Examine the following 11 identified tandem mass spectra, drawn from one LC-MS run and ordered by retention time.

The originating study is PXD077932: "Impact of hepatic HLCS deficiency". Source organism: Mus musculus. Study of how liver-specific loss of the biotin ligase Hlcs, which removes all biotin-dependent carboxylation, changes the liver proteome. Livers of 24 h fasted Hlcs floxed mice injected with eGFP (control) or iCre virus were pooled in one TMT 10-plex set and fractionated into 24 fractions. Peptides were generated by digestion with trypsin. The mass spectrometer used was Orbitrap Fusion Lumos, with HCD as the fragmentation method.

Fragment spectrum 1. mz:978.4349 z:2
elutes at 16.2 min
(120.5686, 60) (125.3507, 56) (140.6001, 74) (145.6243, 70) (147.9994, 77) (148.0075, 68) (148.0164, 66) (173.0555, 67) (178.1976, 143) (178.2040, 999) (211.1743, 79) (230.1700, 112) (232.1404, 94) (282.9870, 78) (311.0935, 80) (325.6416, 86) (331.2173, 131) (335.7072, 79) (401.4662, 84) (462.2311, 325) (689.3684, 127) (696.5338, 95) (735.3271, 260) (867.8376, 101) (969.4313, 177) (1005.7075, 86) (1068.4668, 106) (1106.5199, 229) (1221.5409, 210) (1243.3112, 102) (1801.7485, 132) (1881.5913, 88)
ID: [TMT6plex]-TTQEGSSADDTGDTEGR [very likely]
Monoisotopic mass: 1954.8555 Da
Mass error: -0.1 ppm
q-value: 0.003
Organism: Mus musculus
Observed mass: 1954.855 Da
Residues the ladder does not order: T2-E4, G5-D9, T11-D13, T14-E15, G16-R17
Explained peaks:
230.1700 tag ion
232.1404 y(2)
331.2173 b(1)
462.2311 y(4)
689.3684 b(4)
735.3271 y(7)
969.4313 prec-H2O++
1106.5199 b(9)
1221.5409 b(10)

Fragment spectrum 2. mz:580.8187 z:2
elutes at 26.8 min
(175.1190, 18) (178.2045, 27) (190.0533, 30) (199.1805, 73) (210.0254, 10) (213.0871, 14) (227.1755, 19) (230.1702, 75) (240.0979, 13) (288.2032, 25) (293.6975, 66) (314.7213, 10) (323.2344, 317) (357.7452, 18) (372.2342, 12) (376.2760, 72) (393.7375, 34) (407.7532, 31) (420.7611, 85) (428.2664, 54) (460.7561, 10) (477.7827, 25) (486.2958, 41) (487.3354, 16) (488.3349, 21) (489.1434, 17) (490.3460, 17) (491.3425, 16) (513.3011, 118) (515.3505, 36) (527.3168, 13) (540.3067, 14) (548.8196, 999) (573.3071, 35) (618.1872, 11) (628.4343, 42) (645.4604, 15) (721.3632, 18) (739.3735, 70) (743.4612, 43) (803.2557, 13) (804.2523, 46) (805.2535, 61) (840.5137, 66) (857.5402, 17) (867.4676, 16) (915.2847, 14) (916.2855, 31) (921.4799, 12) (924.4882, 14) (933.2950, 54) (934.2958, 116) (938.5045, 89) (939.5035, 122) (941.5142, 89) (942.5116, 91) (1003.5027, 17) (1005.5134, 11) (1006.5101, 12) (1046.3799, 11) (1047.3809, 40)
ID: [Acetyl]-M[Oxidation]NPDLRK[TMT6plex] [very likely]
Monoisotopic mass: 1159.6222 Da
Mass error: +0.5 ppm
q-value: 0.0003
Observed mass: 1159.623 Da
Residues the ladder does not order: P3-D4, L5-R6
Explained peaks:
190.0533 b(1)
230.1702 tag ion
240.0979 b(2)-CH4SO
372.2342 y(4)-NH3++
376.2760 y(1)
420.7611 y(5)-NH3++
477.7827 y(6)-NH3++
486.2958 y(6)++
515.3505 y(2)-NH3
548.8196 prec-CH4SO++
628.4343 y(3)-NH3
645.4604 y(3)
721.3632 b(6)-CH4SO
743.4612 y(4)-NH3
840.5137 y(5)-NH3
857.5402 y(5)

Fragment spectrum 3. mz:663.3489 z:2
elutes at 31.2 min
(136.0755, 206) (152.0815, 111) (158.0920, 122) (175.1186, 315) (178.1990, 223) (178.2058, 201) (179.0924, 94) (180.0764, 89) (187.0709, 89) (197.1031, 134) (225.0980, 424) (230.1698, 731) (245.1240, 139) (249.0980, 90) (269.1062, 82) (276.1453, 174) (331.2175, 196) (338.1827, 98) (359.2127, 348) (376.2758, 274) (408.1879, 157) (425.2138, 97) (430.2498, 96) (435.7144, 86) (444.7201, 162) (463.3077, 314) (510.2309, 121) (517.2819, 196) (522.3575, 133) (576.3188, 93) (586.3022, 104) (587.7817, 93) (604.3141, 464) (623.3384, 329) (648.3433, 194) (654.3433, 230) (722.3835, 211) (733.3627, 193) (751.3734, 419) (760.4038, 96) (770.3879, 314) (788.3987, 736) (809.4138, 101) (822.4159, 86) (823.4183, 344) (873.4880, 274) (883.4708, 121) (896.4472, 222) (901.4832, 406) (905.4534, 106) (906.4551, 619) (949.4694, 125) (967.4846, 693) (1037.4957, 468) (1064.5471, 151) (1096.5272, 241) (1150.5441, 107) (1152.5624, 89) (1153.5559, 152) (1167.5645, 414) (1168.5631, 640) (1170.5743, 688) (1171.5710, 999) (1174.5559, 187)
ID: [TMT6plex]-EASSPSIYSR [near certain]
Monoisotopic mass: 1324.6826 Da
Mass error: +0.5 ppm
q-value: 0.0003
Organism: Mus musculus
Observed mass: 1324.683 Da
Residues the ladder does not order: P5-S6
Explained peaks:
136.0755 imm(Y)
158.0920 y(1)-NH3
175.1186 y(1)
230.1698 tag ion
245.1240 y(2)-NH3
331.2175 a(1)
359.2127 b(1)
408.1879 y(3)-NH3
425.2138 y(3)
430.2498 b(2)
517.2819 b(3)
576.3188 a(4)
586.3022 b(4)-H2O
604.3141 b(4)
654.3433 prec-H2O++
722.3835 y(6)
760.4038 a(6)
770.3879 b(6)-H2O
788.3987 b(6)
809.4138 y(7)
873.4880 a(7)
883.4708 b(7)-H2O
896.4472 y(8)
901.4832 b(7)
949.4694 y(9)-H2O
967.4846 y(9)
1064.5471 b(8)

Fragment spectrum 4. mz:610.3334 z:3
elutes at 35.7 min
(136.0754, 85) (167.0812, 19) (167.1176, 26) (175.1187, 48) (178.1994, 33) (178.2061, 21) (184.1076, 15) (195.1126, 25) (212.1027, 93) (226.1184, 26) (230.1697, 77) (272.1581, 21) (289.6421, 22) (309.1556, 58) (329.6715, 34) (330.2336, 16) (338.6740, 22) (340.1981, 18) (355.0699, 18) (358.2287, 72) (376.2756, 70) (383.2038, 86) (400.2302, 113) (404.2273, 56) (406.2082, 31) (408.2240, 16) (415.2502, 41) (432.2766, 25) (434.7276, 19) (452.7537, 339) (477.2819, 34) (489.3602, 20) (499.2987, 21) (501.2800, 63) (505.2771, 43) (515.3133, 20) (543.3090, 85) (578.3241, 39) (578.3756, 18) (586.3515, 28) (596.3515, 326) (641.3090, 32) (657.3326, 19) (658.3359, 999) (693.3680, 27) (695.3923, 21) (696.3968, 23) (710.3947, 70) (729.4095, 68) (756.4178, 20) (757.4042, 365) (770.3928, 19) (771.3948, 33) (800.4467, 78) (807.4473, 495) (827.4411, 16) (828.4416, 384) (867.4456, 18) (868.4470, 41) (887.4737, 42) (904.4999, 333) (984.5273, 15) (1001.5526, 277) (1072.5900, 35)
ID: [TMT6plex]-QGQDVAPPPNPVPQR [near certain]
Monoisotopic mass: 1827.9794 Da
Mass error: -0.6 ppm
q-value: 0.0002
Organism: Mus musculus
Observed mass: 1827.978 Da
Residues the ladder does not order: P13-Q14
Explained peaks:
167.1176 internal-PP-CO
175.1187 y(1)
184.1076 internal-PN-CO
195.1126 internal-PP
212.1027 internal-PN
226.1184 internal-PQ
230.1697 tag ion
309.1556 internal-PPN
330.2336 a(1)
358.2287 b(1)
383.2038 y(3)-NH3
400.2302 y(3)
404.2273 y(7)++
406.2082 internal-PPPN
408.2240 internal-PNPV
415.2502 b(2)
452.7537 y(8)++
499.2987 y(4)
501.2800 y(9)++
505.2771 internal-PPNPV
515.3133 a(3)
543.3090 b(3)
596.3515 y(5)
641.3090 b(4)-NH3
658.3359 b(4)
693.3680 y(6)-NH3
710.3947 y(6)
729.4095 a(5)
757.4042 b(5)
800.4467 a(6)
807.4473 y(7)
828.4416 b(6)
887.4737 y(8)-NH3
904.4999 y(8)
984.5273 y(9)-NH3
1001.5526 y(9)
1072.5900 y(10)

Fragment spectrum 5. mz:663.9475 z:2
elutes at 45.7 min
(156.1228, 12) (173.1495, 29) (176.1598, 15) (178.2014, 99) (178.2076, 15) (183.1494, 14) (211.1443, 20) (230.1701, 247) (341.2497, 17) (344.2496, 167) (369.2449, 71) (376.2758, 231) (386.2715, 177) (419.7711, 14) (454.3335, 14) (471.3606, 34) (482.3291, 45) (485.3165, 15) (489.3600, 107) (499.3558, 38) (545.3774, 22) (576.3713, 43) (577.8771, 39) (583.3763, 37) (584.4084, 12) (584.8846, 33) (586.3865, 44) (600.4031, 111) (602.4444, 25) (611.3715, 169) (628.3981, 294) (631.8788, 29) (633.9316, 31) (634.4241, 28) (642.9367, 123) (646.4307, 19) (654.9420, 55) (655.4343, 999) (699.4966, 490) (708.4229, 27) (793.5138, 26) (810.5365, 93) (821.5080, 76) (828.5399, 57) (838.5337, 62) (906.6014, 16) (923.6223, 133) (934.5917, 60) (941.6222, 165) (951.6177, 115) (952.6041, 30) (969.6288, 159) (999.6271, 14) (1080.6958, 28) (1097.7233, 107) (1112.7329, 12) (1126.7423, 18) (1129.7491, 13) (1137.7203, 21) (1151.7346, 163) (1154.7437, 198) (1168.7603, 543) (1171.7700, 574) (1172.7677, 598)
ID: [TMT6plex]-RLEPIIK[TMT6plex] [near certain]
Monoisotopic mass: 1325.8801 Da
Mass error: +0.3 ppm
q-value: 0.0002
Organism: Mus musculus
Observed mass: 1325.880 Da
Residues the ladder does not order: none
Explained peaks:
183.1494 internal-PI-CO
211.1443 internal-PI
230.1701 tag ion
376.2758 y(1)
386.2715 b(1)
419.7711 b(5)++
471.3606 a(2)
482.3291 b(2)-NH3
489.3600 y(2)
499.3558 b(2)
600.4031 a(3)
602.4444 y(3)
611.3715 b(3)-NH3
628.3981 b(3)
654.9420 prec-H2O++
655.4343 prec-NH3++
699.4966 y(4)
708.4229 b(4)-NH3
810.5365 y(5)-H2O
821.5080 b(5)-NH3
828.5399 y(5)
838.5337 b(5)
923.6223 a(6)
934.5917 b(6)-NH3
941.6222 y(6)
951.6177 b(6)

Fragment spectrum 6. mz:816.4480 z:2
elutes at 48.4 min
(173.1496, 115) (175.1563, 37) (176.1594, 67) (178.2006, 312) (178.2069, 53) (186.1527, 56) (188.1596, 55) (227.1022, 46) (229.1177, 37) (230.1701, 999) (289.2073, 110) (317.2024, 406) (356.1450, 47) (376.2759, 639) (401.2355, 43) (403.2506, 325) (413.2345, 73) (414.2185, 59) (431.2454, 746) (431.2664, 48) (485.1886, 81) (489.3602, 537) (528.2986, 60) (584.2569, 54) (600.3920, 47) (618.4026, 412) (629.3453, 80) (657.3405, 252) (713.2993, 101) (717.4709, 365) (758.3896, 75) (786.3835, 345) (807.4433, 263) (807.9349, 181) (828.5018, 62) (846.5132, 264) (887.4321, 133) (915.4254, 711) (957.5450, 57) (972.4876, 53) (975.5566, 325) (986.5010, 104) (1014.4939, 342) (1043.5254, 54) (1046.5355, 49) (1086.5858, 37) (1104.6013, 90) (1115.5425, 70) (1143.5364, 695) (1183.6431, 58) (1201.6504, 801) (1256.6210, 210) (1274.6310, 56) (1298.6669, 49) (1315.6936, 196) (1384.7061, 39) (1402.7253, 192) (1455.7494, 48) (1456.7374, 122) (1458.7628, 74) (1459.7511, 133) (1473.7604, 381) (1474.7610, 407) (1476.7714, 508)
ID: [TMT6plex]-SNPEEEVELK[TMT6plex] [near certain]
Monoisotopic mass: 1630.8820 Da
Mass error: -0.3 ppm
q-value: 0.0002
Organism: Mus musculus
Observed mass: 1630.881 Da
Residues the ladder does not order: none
Explained peaks:
227.1022 internal-PE
229.1177 internal-EV
230.1701 tag ion
289.2073 a(1)
317.2024 b(1)
356.1450 internal-PEE
376.2759 y(1)
403.2506 a(2)
413.2345 b(2)-H2O
414.2185 b(2)-NH3
431.2454 b(2)
485.1886 internal-PEEE
489.3602 y(2)
528.2986 b(3)
584.2569 internal-PEEEV
600.3920 y(3)-H2O
618.4026 y(3)
629.3453 a(4)
657.3405 b(4)
713.2993 internal-PEEEVE
717.4709 y(4)
758.3896 a(5)
786.3835 b(5)
807.4433 prec-H2O++
807.9349 prec-NH3++
828.5018 y(5)-H2O
846.5132 y(5)
887.4321 a(6)
915.4254 b(6)
957.5450 y(6)-H2O
975.5566 y(6)
986.5010 a(7)
1014.4939 b(7)
1086.5858 y(7)-H2O
1104.6013 y(7)
1115.5425 a(8)
1143.5364 b(8)
1183.6431 y(8)-H2O
1201.6504 y(8)
1256.6210 b(9)
1298.6669 y(9)-NH3
1315.6936 y(9)

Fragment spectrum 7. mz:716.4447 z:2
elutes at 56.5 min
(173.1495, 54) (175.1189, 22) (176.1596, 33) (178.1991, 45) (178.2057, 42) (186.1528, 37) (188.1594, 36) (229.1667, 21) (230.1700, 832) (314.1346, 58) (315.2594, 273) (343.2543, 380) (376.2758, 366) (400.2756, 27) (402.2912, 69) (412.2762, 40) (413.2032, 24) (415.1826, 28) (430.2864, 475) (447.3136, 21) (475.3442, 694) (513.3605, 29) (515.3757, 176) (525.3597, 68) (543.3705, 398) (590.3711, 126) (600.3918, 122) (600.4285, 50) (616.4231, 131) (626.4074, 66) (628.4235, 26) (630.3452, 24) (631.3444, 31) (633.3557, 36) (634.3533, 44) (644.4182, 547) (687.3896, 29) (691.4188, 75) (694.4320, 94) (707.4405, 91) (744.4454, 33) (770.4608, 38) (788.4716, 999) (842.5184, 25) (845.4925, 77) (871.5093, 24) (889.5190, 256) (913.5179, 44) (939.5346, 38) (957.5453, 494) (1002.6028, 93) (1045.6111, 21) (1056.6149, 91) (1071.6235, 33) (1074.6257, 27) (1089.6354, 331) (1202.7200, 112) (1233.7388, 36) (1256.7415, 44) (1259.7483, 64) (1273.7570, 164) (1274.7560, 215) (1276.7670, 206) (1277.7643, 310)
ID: [TMT6plex]-LSLTPTDVK[TMT6plex] [near certain]
Monoisotopic mass: 1430.8750 Da
Mass error: -0.1 ppm
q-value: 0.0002
Organism: Mus musculus
Observed mass: 1430.875 Da
Residues the ladder does not order: none
Explained peaks:
230.1700 tag ion
314.1346 internal-PTD
315.2594 a(1)
343.2543 b(1)
376.2758 y(1)
402.2912 a(2)
412.2762 b(2)-H2O
413.2032 internal-PTDV
415.1826 internal-TPTD
430.2864 b(2)
475.3442 y(2)
515.3757 a(3)
525.3597 b(3)-H2O
543.3705 b(3)
590.3711 y(3)
616.4231 a(4)
626.4074 b(4)-H2O
644.4182 b(4)
691.4188 y(4)
707.4405 prec-H2O++
770.4608 y(5)-H2O
788.4716 y(5)
842.5184 b(6)
871.5093 y(6)-H2O
889.5190 y(6)
939.5346 b(7)-H2O
957.5453 b(7)
1002.6028 y(7)
1056.6149 b(8)
1071.6235 y(8)-H2O
1089.6354 y(8)

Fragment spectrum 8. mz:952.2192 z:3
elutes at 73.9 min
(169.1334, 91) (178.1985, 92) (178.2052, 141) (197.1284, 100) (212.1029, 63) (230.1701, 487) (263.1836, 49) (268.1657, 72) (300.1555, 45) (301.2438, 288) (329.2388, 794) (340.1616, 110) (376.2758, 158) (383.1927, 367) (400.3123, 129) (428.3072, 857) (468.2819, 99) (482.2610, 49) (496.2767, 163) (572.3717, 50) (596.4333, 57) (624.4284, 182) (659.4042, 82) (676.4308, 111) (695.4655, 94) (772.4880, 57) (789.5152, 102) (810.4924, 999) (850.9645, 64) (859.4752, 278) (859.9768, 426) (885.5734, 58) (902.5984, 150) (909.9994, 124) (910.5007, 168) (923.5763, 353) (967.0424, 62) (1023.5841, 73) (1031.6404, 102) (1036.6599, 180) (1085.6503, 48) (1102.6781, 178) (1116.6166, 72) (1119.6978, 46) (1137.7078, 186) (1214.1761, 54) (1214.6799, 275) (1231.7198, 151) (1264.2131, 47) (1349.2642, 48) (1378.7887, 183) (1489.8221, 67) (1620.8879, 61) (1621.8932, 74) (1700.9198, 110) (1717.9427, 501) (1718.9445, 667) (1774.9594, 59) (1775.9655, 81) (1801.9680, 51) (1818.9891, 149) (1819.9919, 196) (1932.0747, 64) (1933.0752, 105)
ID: [TMT6plex]-VVPVADIITPNQFEAELLSGRK[TMT6plex] [near certain]
Monoisotopic mass: 2853.6370 Da
Mass error: -0.4 ppm
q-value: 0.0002
Organism: Mus musculus
Observed mass: 2853.636 Da
Residues the ladder does not order: P3-V4, N11-Q12, S19-R21
Explained peaks:
169.1334 internal-VP-CO
197.1284 internal-VP
212.1029 internal-PN
230.1701 tag ion
268.1657 internal-PVA
300.1555 internal-ADI
301.2438 a(1)
329.2388 b(1)
340.1616 internal-PNQ
376.2758 y(1)
383.1927 internal-PVAD
400.3123 a(2)
428.3072 b(2)
496.2767 internal-PVADI
572.3717 y(3)-NH3
596.4333 a(4)
624.4284 b(4)
659.4042 y(4)-NH3
676.4308 y(4)
695.4655 b(5)
772.4880 y(5)-NH3
789.5152 y(5)
810.4924 b(6)
850.9645 y(13)-NH3++
859.4752 y(13)++
859.9768 y(13)++ M+1
885.5734 y(6)-NH3
902.5984 y(6)
909.9994 y(14)++
910.5007 y(14)++ M+1
923.5763 b(7)
1031.6404 y(7)
1036.6599 b(8)
1085.6503 y(8)-NH3
1102.6781 y(8)
1119.6978 b(9)-H2O
1137.7078 b(9)
1214.1761 y(20)++
1231.7198 y(9)
1378.7887 y(10)
1489.8221 y(11)-NH3
1620.8879 y(12)
1621.8932 y(12) M+1
1700.9198 y(13)-NH3
1717.9427 y(13)
1718.9445 y(13) M+1
1801.9680 y(14)-NH3
1818.9891 y(14)
1819.9919 y(14) M+1
1932.0747 y(15)
1933.0752 y(15) M+1

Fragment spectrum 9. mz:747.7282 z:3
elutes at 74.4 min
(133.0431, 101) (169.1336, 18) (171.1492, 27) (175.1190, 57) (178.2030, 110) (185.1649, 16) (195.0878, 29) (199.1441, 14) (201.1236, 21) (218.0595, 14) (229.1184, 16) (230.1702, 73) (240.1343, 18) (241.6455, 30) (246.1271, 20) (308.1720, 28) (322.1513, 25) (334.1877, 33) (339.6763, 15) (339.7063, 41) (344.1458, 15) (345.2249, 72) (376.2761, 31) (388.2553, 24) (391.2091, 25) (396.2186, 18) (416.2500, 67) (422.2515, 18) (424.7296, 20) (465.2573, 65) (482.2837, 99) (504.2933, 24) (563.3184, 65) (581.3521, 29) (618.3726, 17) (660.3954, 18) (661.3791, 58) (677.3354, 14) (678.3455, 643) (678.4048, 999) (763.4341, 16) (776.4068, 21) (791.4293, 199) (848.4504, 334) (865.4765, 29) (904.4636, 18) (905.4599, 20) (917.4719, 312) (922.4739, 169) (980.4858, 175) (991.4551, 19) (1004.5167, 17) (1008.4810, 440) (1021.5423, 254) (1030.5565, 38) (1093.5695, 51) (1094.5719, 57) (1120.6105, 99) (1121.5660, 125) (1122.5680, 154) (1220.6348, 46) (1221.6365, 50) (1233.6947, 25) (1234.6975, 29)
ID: [TMT6plex]-WFDIGC[Carbamidomethyl]LVVEDPVHGIR [near certain]
Monoisotopic mass: 2240.1615 Da
Mass error: +0.6 ppm
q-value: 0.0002
Organism: Mus musculus
Observed mass: 2240.163 Da
Residues the ladder does not order: E10-D11, G15-I16
Explained peaks:
133.0431 imm(C(cam))
171.1492 internal-VV-CO
175.1190 y(1)
195.0878 internal-HG
199.1441 internal-VV
201.1236 internal-DI-CO
218.0595 internal-GC[Carbamidomethyl]
229.1184 internal-DI
230.1702 tag ion
241.6455 y(4)++
308.1720 internal-HGI
334.1877 internal-PVH
339.7063 y(6)++
344.1458 internal-VED
345.2249 y(3)
388.2553 a(1)
391.2091 internal-PVHG
416.2500 b(1)
465.2573 y(4)-NH3
482.2837 y(4)
504.2933 internal-PVHGI
563.3184 b(2)
581.3521 y(5)
661.3791 y(6)-NH3
678.3455 b(3)
678.4048 y(6)
763.4341 a(4)
776.4068 y(7)-NH3
791.4293 b(4)
848.4504 b(5)
904.4636 y(8)-H2O
905.4599 y(8)-H2O M+1
922.4739 y(8)
980.4858 a(6)
1004.5167 y(9)-NH3
1008.4810 b(6)
1021.5423 y(9)
1093.5695 a(7)
1094.5719 a(7) M+1
1120.6105 y(10)
1121.5660 b(7)
1122.5680 b(7) M+1
1220.6348 b(8)
1221.6365 b(8) M+1
1233.6947 y(11)
1234.6975 y(11) M+1

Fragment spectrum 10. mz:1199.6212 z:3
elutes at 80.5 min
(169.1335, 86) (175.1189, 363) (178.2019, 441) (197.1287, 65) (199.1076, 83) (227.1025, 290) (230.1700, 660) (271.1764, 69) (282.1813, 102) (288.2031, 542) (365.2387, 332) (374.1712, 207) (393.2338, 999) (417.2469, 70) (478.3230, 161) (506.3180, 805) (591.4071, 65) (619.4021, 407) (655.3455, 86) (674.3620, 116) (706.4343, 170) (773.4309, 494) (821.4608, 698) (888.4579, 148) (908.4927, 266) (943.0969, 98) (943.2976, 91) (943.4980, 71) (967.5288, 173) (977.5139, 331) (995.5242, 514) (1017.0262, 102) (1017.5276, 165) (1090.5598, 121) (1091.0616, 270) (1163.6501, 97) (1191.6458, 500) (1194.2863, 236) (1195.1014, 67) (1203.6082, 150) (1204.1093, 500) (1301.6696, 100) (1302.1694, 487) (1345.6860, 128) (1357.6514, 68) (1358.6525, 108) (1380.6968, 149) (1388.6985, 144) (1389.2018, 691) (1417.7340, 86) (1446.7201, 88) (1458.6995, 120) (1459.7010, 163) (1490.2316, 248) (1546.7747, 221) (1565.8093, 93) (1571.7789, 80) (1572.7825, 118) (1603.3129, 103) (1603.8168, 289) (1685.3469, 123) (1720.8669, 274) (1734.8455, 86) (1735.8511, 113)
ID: [TMT6plex]-YILSDSSPVPEFPLAYLTSENRDVWAELR [near certain]
Monoisotopic mass: 3595.8402 Da
Mass error: +0.4 ppm
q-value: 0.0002
Organism: Mus musculus
Observed mass: 3595.842 Da
Residues the ladder does not order: P8-V9, P10-E11, P13-R22, W25-A26
Explained peaks:
169.1335 internal-PV-CO
175.1189 y(1)
197.1287 internal-PV
199.1076 internal-PE-CO
227.1025 internal-PE
230.1700 tag ion
271.1764 y(2)-NH3
282.1813 internal-PLA
288.2031 y(2)
365.2387 a(1)
374.1712 internal-PEF
393.2338 b(1)
417.2469 y(3)
478.3230 a(2)
506.3180 b(2)
591.4071 a(3)
619.4021 b(3)
655.3455 internal-PEFPLA
674.3620 y(5)
706.4343 b(4)
773.4309 y(6)
821.4608 b(5)
888.4579 y(7)
908.4927 b(6)
967.5288 a(7)
977.5139 b(7)-H2O
995.5242 b(7)
1017.0262 y(17)++
1017.5276 y(17)++ M+1
1090.5598 y(18)++
1091.0616 y(18)++ M+1
1163.6501 a(9)
1191.6458 b(9)
1195.1014 y(20)-NH3++
1203.6082 y(20)++
1301.6696 y(22)++
1357.6514 y(11)-NH3
1358.6525 y(11)-NH3 M+1
1388.6985 y(24)++
1417.7340 b(11)
1458.6995 y(12)-NH3
1459.7010 y(12)-NH3 M+1
1571.7789 y(13)-NH3
1572.7825 y(13)-NH3 M+1
1734.8455 y(14)-NH3
1735.8511 y(14)-NH3 M+1

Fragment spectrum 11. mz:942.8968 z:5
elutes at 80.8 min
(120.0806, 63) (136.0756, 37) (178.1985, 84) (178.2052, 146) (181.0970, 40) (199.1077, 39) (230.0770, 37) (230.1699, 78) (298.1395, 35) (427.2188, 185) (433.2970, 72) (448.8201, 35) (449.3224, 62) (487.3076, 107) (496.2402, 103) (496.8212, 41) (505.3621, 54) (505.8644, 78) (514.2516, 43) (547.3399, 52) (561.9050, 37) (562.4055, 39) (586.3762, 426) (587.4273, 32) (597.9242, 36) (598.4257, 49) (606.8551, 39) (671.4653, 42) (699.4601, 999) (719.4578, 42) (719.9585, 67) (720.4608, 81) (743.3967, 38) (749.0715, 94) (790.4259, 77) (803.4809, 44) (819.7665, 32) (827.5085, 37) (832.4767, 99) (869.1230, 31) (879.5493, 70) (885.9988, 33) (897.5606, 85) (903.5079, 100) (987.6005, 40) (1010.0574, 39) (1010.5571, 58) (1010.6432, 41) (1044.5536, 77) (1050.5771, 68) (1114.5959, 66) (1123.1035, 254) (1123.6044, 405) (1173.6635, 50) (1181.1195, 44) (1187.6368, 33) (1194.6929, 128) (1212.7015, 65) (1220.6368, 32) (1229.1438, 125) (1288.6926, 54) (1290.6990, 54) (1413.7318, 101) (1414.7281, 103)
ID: [TMT6plex]-GTVVIPTLDSLLFDNYEFPDPETFK[TMT6plex]PEHFLNENGK[TMT6plex] [near certain]
Monoisotopic mass: 4709.4514 Da
Mass error: -0.8 ppm
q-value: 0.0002
Organism: Mus musculus
Observed mass: 4709.448 Da
Residues the ladder does not order: G1-V3, P6-T7, D9-S10, L11-F18, P19-D20, P21-E22, T23-F24, P26-E27, N31-E32, G34-K35
Explained peaks:
120.0806 imm(F)
136.0756 imm(Y)
181.0970 internal-PT-H2O
199.1077 internal-PT
230.0770 internal-DN
230.1699 tag ion
427.2188 internal-PTLD
433.2970 y(2)
487.3076 b(3)
514.2516 internal-PTLDS
547.3399 y(3)
586.3762 b(4)
671.4653 a(5)
699.4601 b(5)
749.0715 y(15)+++
790.4259 y(5)
819.7665 y(17)+++
832.4767 internal-PETFK[TMT6plex]
879.5493 b(7)-H2O
885.9988 y(11)++
897.5606 b(7)
903.5079 y(6)
1010.0574 y(13)++
1010.5571 y(13)++ M+1
1010.6432 b(8)
1050.5771 y(7)
1114.5959 y(15)-NH3++
1123.1035 y(15)++
1123.6044 y(15)++ M+1
1187.6368 y(8)
1194.6929 b(10)-H2O
1212.7015 b(10)
1220.6368 y(17)-NH3++
1229.1438 y(17)++
1413.7318 y(10)
1414.7281 y(10) M+1